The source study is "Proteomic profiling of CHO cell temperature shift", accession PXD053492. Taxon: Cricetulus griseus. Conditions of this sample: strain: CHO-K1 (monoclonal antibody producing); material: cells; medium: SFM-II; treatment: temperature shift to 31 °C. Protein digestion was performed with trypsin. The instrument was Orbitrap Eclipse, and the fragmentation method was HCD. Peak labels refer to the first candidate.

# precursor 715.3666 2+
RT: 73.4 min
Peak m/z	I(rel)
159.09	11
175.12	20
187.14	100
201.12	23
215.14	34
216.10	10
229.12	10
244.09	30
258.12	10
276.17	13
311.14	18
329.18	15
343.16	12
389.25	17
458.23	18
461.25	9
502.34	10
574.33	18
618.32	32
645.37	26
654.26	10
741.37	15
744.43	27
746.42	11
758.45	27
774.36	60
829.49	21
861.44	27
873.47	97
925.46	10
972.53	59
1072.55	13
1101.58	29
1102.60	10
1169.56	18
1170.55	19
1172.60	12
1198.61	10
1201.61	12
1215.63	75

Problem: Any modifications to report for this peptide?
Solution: Negative.

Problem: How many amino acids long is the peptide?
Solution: The peptide is 13 residues long.

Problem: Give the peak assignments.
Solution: 175.12 y1, 461.25 y4, 574.33 y5, 645.37 y6, 758.45 y7, 829.49 y8, 1072.55 y10, 1201.61 y11, 229.12 b2, 654.26 b6-H2O, 201.12 a2

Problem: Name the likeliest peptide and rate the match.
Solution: EVEDQALALATNR
Est. probability: 99%
Probably mixed in: ARPFPDGLAEDIDKGEVSAR, charge 3, m/z 715.03; its peaks: 618.32 y6, 741.37 b7, 861.44 y8, 1169.56 b11